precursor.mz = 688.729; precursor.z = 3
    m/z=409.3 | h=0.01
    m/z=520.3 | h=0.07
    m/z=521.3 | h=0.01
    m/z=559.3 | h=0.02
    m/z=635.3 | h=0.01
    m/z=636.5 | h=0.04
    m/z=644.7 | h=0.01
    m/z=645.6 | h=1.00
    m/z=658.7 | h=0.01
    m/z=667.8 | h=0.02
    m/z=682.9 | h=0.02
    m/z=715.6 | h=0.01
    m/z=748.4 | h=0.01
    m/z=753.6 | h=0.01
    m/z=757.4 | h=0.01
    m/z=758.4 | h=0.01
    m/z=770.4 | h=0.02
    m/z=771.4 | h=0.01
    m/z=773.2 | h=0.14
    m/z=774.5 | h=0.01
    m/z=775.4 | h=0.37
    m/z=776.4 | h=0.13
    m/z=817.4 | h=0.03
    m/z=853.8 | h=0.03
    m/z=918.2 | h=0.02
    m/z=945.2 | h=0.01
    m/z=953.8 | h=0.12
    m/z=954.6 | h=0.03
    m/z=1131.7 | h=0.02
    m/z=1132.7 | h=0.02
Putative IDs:
1. [TMT6plex]-ESLTDPSK[TMT6plex]LDSGK[TMT6plex], very strong
Calculated monoisotopic mass: 2063.1719 Da
Intensity explained: 80%
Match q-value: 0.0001
Measured neutral mass: 2063.165 Da
Fragment ions: 520.3: y3 | 521.3: y3 13C | 636.5: y8-H2O^2+ | 645.6: y8^2+ | 773.2: b10^2+ | 775.4: b5 | 776.4: b5 13C | 853.8: y12^2+

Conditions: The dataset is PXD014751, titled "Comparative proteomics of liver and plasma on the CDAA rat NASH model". The sample analysed here came from Rattus norvegicus. Sample details: strain: Han Wistar (RjHan:WI); time: 12 weeks on diet; diet: CDAA and CSAA animals mixed in one TMT plex. Proteins were digested with trypsin. For these measurements the instrument was Orbitrap Fusion Lumos and fragmentation was done by CID. Fragments were measured at unit resolution, so match them within 0.5 m/z.